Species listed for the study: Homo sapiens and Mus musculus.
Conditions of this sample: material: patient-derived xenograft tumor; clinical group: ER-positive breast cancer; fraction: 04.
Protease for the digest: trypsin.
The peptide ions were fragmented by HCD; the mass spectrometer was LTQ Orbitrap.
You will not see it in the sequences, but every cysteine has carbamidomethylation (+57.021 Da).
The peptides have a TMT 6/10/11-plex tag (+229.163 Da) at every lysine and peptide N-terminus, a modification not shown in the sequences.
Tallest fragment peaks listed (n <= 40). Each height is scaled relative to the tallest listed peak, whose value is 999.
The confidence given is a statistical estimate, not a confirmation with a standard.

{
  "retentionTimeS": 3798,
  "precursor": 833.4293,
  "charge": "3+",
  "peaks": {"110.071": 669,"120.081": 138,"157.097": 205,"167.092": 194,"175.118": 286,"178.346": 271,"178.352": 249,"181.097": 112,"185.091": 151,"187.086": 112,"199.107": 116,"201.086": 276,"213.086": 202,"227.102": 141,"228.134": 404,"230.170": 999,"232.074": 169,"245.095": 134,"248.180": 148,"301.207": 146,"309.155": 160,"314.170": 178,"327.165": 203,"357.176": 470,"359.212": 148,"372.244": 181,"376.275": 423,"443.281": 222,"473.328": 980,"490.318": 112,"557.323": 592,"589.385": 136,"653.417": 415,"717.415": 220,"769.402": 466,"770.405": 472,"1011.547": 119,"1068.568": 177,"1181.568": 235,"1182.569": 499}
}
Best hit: AAANPDLQGHLPSFQQSAFNR (90%)
Modifications: only the fixed ones
Error: -0.2 ppm
Measured neutral mass: 2497.266 Da
Order not fixed by the main ion series: P5-D6, L7-L11, P12-N20
What each peak is: 110.07 (immonium H) | 120.08 (immonium F) | 175.12 (y1) | 230.17 (intact tag) | 301.21 (b1) | 357.18 (DLQ internal) | 372.24 (b2) | 443.28 (b3) | 557.32 (b4) | 769.40 (b6) | 1181.57 (y10)